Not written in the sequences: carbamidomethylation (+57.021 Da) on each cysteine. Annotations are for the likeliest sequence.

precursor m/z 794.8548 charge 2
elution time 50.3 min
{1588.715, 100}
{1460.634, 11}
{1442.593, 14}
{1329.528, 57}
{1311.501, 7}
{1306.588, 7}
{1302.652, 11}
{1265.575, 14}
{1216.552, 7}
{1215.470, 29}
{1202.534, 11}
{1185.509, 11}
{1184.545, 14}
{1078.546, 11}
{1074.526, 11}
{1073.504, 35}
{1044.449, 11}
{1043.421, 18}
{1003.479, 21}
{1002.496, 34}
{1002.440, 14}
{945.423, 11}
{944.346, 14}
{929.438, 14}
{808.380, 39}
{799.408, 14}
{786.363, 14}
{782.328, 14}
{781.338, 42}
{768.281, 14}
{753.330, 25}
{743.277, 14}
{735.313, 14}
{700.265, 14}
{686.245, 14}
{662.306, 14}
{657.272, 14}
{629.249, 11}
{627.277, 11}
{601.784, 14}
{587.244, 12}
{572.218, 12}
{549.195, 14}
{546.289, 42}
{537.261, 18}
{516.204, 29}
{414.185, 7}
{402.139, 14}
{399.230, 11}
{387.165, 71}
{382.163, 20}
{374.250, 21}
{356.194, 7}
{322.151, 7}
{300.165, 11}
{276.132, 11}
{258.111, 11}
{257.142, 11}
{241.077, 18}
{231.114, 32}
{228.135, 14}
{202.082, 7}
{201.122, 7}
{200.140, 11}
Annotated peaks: [(200.140, "NI-CO internal"), (228.135, "NI internal"), (231.114, "a2"), (258.111, "QE internal"), (276.132, "FQ internal"), (382.163, "b7-H2O++"), (387.165, "b3"), (516.204, "b4"), (537.261, "y10++"), (546.289, "y5"), (587.244, "b5"), (601.784, "y11++"), (753.330, "a7"), (781.338, "b7"), (808.380, "y7"), (1043.421, "b9"), (1073.504, "y10"), (1184.545, "y11-H2O"), (1185.509, "y11-NH3"), (1202.534, "y11"), (1215.470, "b11"), (1311.501, "b12-H2O"), (1329.528, "b12"), (1442.593, "b13"), (1460.634, "y13-NH3")]
Match: (-17.03)-QFQEAGHFDGDNIK
Assignment confidence: very high
Lower-ranked matches: n/a
Calculated monoisotopic mass: 1587.6954 Da | Mass error: -0.2 ppm | Cleavages seen: 8 of 13

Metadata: Sample species: Oncorhynchus mykiss. Sample conditions: material: posterior intestinal mucosa; treatment: Yersinia ruckeri biotype 2 (A7959-11) bath exposure; time: 3 days post exposure; extract: FASP tryptic digest. Cleavage enzyme: trypsin. Mass spectrometer: TripleTOF 5600.